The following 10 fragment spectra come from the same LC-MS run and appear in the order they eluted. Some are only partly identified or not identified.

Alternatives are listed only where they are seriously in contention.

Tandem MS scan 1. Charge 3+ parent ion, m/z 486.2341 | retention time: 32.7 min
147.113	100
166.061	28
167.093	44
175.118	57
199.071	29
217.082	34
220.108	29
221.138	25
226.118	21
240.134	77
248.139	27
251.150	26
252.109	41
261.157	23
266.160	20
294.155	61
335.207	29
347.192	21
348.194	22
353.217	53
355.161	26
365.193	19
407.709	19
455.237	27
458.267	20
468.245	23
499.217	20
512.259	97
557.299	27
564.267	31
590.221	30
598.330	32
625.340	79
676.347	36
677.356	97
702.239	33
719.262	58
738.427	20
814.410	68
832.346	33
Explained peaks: 147.113 -> y1 | 261.157 -> y2 | 455.237 -> y3 | 512.259 -> y4 | 625.340 -> y5 | 738.427 -> y6 | 590.221 -> b5 | 719.262 -> b6 | 832.346 -> b7 | 702.239 -> b6-NH3 | 365.193 -> internal LGH[Carbamidomethyl]
Possible peptides:
  KGDEC[Carbamidomethyl]ELLGH[Carbamidomethyl]NK: high, 90%
PTMs: carbamidomethylation on C5 and carbamidomethylation on H10
Intensity explained: 33%
Measured neutral mass: 1455.680 Da
Residues the ladder does not order: K1-C5

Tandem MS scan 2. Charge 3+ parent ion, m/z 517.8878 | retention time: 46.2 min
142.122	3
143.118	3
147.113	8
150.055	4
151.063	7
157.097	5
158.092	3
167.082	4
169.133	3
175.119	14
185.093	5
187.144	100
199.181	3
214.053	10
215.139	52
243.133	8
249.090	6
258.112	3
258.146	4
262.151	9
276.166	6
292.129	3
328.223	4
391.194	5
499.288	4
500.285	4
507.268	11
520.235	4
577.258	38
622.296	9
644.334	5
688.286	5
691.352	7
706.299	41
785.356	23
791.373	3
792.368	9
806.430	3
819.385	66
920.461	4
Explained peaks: 175.119 -> y1 | 276.166 -> y2 | 391.194 -> y3 | 520.235 -> y4 | 158.092 -> y1-NH3
Possible peptides:
  GSNTC[Carbamidomethyl]EVHFEN[Deamidated]TR: low, 55%
Measured neutral mass: 1550.642 Da

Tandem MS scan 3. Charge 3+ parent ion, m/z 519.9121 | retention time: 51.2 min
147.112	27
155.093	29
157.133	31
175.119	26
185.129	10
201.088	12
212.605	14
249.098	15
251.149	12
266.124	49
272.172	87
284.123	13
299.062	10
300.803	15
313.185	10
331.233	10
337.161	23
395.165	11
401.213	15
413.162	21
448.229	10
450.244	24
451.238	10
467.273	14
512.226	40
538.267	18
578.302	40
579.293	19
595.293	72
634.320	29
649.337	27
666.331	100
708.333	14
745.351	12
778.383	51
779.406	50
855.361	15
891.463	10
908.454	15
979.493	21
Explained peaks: 147.112 -> y1 | 331.233 -> y3 | 634.320 -> y6 | 266.124 -> b3 | 413.162 -> b4 | 512.226 -> b5 | 745.351 -> y7-NH3 | 448.229 -> b5-CH4SO
Possible peptides:
  AGHM[Oxidation]VPADQGDMALK as its M+1 isotope: high, 90%
PTMs: oxidation on M4
Intensity explained: 19%
Measured neutral mass: 1556.714 Da (M+1 peak)
Residues the ladder does not order: A1-H3, P6-Q9, G10-M12, A13-L14

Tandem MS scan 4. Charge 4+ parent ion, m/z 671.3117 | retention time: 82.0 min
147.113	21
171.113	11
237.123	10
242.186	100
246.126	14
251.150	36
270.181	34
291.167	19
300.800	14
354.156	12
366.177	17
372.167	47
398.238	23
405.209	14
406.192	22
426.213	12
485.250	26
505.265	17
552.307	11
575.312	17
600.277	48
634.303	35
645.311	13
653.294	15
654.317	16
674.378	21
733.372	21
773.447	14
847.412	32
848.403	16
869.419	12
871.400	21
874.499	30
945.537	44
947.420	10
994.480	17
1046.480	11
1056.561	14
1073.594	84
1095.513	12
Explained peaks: 147.113 -> y1 | 291.167 -> y3 | 406.192 -> y4 | 505.265 -> y5 | 634.303 -> y6 | 733.372 -> y7 | 847.412 -> y8 | 994.480 -> y9 | 251.150 -> b2 | 366.177 -> b3 | 947.420 -> b8 | 1046.480 -> b9 | 270.181 -> internal VVA
Possible peptides:
  LHDEDHTVVASNN[Deamidated]GPTFNVEVDGSK: moderate, 80%
  LHDEDHTVVASN[Deamidated]NGPTFNVEVDGSK: very low, 15%
Too few site-determining ions to place the modification firmly.
Measured neutral mass: 2681.218 Da

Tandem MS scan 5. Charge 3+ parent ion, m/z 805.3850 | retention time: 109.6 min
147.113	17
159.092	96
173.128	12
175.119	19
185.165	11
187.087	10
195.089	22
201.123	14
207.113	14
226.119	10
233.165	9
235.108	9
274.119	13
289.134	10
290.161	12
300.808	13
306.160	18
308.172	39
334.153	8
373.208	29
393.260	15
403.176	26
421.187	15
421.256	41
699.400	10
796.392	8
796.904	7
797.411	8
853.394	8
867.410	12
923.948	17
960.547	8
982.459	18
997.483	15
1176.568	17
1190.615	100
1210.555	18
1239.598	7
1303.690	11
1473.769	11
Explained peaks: 147.113 -> y1 | 373.208 -> y3 | 1176.568 -> y10 | 867.410 -> y15 2+ | 923.948 -> y16 2+ | 997.483 -> y17 2+ | 235.108 -> b2 | 421.187 -> b3 | 403.176 -> b3-H2O | 207.113 -> a2 | 159.092 -> W immonium
Possible peptides:
  FSWFIDDVEVHTAQTH[Carbamidomethyl]APEK: very low, 20%
  FSWFIDDVEVH[Carbamidomethyl]TAQTHAPEK: very low, 20%
Too few site-determining ions to place the modification firmly.
Measured neutral mass: 2413.133 Da

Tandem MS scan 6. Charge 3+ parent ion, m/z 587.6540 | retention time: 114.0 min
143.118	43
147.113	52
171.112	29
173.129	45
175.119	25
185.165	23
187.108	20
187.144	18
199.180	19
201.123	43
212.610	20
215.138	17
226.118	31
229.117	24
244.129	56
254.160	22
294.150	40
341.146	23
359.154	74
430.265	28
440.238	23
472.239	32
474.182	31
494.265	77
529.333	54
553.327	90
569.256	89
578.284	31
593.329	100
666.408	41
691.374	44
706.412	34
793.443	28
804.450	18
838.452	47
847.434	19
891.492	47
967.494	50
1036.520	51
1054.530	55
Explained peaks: 147.113 -> y1 | 294.150 -> y2 | 494.265 -> y4 | 593.329 -> y5 | 706.412 -> y6 | 793.443 -> y7 | 254.160 -> b2 | 440.238 -> b3 | 553.327 -> b4 | 666.408 -> b5 | 838.452 -> b7 | 967.494 -> b8 | 1054.530 -> b9 | 430.265 -> y4-CH4SO | 529.333 -> y5-CH4SO | 1036.520 -> b9-H2O | 143.118 -> internal IG-CO | 171.112 -> internal IG | 173.129 -> internal SI-CO | 187.108 -> internal VS | 201.123 -> internal SI
Possible peptides:
  RPWIIGDESIVSLM[Oxidation]K as its M+1 isotope: very high, 99%
PTMs: oxidation on M14
Intensity explained: 60%
Measured neutral mass: 1759.940 Da (M+1 peak)
Residues the ladder does not order: R1-P2, G6-D7, S12-L13

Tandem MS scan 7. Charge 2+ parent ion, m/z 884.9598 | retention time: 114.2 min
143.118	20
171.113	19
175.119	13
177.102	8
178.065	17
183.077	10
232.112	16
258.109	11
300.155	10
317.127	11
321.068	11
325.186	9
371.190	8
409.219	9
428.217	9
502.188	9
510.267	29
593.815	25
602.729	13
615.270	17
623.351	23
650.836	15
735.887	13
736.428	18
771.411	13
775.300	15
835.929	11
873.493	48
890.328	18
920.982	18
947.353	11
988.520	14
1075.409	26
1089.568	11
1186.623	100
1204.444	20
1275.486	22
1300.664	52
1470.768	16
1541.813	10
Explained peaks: 175.119 -> y1
Possible peptides:
  ALLALEAFQVSH[Carbamidomethyl]PC[Carbamidomethyl]R: very low, 20%
  [Carbamidomethyl]-ALLALEAFQVSHPC[Carbamidomethyl]R: very low, 5%
Too few site-determining ions to place the modification firmly.
Measured neutral mass: 1767.905 Da

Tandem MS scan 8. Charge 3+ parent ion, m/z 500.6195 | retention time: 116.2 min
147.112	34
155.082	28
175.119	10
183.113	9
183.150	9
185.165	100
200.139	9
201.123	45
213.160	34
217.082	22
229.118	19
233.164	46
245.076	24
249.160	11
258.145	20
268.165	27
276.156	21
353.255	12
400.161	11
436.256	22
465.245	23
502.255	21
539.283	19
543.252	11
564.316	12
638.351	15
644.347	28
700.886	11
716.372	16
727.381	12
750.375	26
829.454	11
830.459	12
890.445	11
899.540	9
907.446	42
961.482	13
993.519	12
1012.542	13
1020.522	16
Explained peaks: 147.112 -> y1 | 276.156 -> y2 | 907.446 -> y8 | 1020.522 -> y9 | 644.347 -> y12 2+ | 700.886 -> y13 2+ | 213.160 -> b2 | 258.145 -> y2-H2O | 502.255 -> y9-NH3 2+ | 185.165 -> a2 | 268.165 -> internal LGP
Possible peptides:
  VLGPLIGVQVPEEK and a sodium ion in place of a proton (+21.982 Da), position not fixed by the fragments: low, 40%
Measured neutral mass: 1498.837 Da

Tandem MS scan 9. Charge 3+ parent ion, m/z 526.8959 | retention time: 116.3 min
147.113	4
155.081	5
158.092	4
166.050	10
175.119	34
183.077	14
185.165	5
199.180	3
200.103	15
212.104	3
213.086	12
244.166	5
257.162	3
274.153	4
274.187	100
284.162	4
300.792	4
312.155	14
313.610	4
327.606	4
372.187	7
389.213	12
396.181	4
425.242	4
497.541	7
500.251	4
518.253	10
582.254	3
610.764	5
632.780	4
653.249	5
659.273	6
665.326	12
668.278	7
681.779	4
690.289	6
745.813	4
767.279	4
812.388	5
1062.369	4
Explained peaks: 175.119 -> y1 | 274.187 -> y2 | 389.213 -> y3 | 518.253 -> y4 | 665.326 -> y5 | 812.388 -> y6 | 582.254 -> y9 2+ | 632.780 -> y10 2+ | 690.289 -> y11 2+ | 200.103 -> b2 | 767.279 -> b7 | 158.092 -> y1-NH3 | 257.162 -> y2-NH3 | 372.187 -> y3-NH3 | 500.251 -> y4-H2O | 681.779 -> y11-NH3 2+ | 745.813 -> y12-NH3 2+ | 183.077 -> b2-NH3
Possible peptides:
  AQDTAELFFEDVR with a calcium ion in place of two protons (+37.947 Da); the site is not settled: high, 90%
Measured neutral mass: 1577.666 Da

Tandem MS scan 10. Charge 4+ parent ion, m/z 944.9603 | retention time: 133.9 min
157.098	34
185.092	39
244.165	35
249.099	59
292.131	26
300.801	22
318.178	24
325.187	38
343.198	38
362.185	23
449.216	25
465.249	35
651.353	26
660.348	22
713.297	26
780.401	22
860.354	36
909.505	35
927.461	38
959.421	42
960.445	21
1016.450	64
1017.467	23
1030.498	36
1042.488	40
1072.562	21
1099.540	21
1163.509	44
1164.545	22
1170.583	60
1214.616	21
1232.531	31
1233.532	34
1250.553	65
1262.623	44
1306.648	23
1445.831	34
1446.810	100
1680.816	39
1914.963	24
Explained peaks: 318.178 -> y3 | 465.249 -> y4 | 651.353 -> y6 | 780.401 -> y7 | 927.461 -> y8 | 1042.488 -> y9 | 1680.816 -> y16 | 1914.963 -> y18 | 1170.583 -> y22 2+ | 1262.623 -> y24 2+ | 713.297 -> b6 | 860.354 -> b7 | 959.421 -> b8 | 1016.450 -> b9 | 1163.509 -> b10 | 1250.553 -> b11 | 1232.531 -> b11-H2O | 157.098 -> internal VG | 185.092 -> internal SP | 292.131 -> internal GFS | 660.348 -> internal PVTQPH | 1233.532 -> b11-H2O iso1
Possible peptides:
  TPTHEM[Oxidation]FVGFSPSPVTQPHPSAGLNVDFESVFGNK as its M+3 isotope: high, 85%
PTMs: oxidation on M6
Intensity explained: 58%
Measured neutral mass: 3775.812 Da (M+3 peak)
Residues the ladder does not order: T1-M6, P12-S13, P14-Q17, P18-H19, P20-V26, S30-V31, G33-K35

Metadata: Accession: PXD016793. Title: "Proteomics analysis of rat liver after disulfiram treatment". Species sampled: Rattus norvegicus. Sample conditions: strain: Sprague-Dawley; material: liver; treatment: none (standard diet alone); dose: 0 mg/kg body weight; medium: standard diet; time: 12 weeks. The peptides come from proteins digested with trypsin. Precursors were fragmented using HCD; instrument: Q Exactive.